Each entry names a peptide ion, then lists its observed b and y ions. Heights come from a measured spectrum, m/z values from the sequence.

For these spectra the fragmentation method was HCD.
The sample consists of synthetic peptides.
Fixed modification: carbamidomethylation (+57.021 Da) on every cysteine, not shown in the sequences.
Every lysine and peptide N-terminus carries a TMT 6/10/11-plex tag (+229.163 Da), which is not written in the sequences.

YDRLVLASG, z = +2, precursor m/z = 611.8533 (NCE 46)
989.598, 4 <b6>;
876.514, 13 <b5>;
830.473, 9 <y8>;
777.446, 9 <b4>;
715.446, 43 <y7>;
664.362, 13 <b3>;
530.821, 6 <b7++>;
508.260, 100 <b2>;
495.303, 19 <b6++>;
438.761, 47 <b5++>;
393.234, 55 <b1>;
389.226, 38 <b4++>;
347.193, 2 <y4>;
234.108, 13 <y3>;
163.071, 89 <y2>

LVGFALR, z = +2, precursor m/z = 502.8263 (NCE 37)
830.534, 22 <b6>;
717.450, 91 <b5>;
662.398, 41 <y6>;
646.413, 70 <b4>;
563.330, 22 <y5>;
506.309, 3 <y4>;
499.344, 34 <b3>;
442.323, 17 <b2>;
359.240, 4 <y3>;
343.254, 35 <b1>;
288.203, 5 <y2>;
175.119, 100 <y1>

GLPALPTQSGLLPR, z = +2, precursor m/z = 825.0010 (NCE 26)
1377.830, 11 <b12>;
1249.726, 100 <y12>;
1152.674, 4 <y11>;
1151.662, 2 <b10>;
1081.636, 7 <y10>;
968.552, 44 <y9>;
681.909, 4 <y13++>;
681.450, 35 <b5>;
642.393, 3 <y6>;
625.367, 4 <y12++>;
568.366, 10 <b4>;
400.276, 84 <b2>;
287.192, 7 <b1>;
272.172, 6 <y2>;
175.119, 1 <y1>

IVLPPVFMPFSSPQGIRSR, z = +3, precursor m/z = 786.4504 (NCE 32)
1231.654, 10 <y11>;
1126.690, 10 <b8>;
1008.048, 10 <y18++>;
995.649, 10 <b7>;
901.972, 50 <y16++>;
848.581, 40 <b6>;
813.469, 10 <y7>;
616.331, 40 <y11++>;
555.407, 100 <b3>;
442.323, 50 <b2>;
343.254, 50 <b1>;
175.119, 10 <y1>